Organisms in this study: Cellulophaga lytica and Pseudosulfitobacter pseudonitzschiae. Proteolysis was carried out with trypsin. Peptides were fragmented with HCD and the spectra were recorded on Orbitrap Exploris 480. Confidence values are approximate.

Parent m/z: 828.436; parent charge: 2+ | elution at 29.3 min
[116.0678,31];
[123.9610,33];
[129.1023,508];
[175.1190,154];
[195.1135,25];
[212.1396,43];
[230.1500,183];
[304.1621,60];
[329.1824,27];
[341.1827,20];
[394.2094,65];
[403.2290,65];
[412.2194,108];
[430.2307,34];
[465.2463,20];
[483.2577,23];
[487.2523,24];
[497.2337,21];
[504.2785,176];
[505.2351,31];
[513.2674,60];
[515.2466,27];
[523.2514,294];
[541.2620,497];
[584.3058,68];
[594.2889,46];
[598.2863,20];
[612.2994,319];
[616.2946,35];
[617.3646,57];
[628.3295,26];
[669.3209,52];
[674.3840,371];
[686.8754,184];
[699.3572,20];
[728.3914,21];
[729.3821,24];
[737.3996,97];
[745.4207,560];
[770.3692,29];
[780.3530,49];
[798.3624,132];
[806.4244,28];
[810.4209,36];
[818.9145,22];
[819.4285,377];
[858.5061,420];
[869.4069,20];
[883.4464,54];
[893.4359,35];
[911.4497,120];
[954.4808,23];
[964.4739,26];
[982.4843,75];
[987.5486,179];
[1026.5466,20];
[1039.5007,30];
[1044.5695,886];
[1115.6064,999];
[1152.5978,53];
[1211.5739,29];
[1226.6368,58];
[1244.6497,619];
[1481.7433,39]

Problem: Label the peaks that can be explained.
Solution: y1 = 175.12, y2 = 304.16, y3 = 403.23, y4 = 504.28, y5 = 617.36, y6 = 674.38, y7 = 745.42, y8 = 858.51, y9 = 987.55, y10 = 1044.57, y11 = 1115.61, y12 = 1244.65, y13++ = 686.88, y14++ = 737.40, b4 = 412.22, b5 = 541.26, b6 = 612.30, b7 = 669.32, b8 = 798.36, b9 = 911.45, b10 = 982.48, b11 = 1039.50, b12 = 1152.60, b15 = 1481.74, y4-NH3 = 487.25, y7-NH3 = 728.39, y12-H2O = 1226.64, b4-H2O = 394.21, b5-H2O = 523.25, b6-H2O = 594.29, b8-H2O = 780.35, b9-H2O = 893.44, b10-H2O = 964.47, a5 = 513.27, a6 = 584.31, a8 = 770.37, precursor-H2O++ = 819.43, internal TK-H2O = 212.14, internal TK = 230.15, internal KEA = 329.18, internal ATKE = 430.23

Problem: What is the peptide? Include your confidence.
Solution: (pyro)-QATKEAGEIAGLTVER 0.99

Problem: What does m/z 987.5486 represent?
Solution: The peak at m/z 987.5486 is y9: the last 9 residues (EIAGLTVER), charge 1+.

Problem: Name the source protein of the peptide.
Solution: Chaperone protein DnaK (dnaK, F0RAD4, Cellulophaga lytica), residues 150 to 165.

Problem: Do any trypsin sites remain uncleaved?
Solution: 1, namely after K4.

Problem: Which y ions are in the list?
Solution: y1, y2, y3, y4, y5, y6, y7, y8, y9, y10, y11, y12, y13 and y14.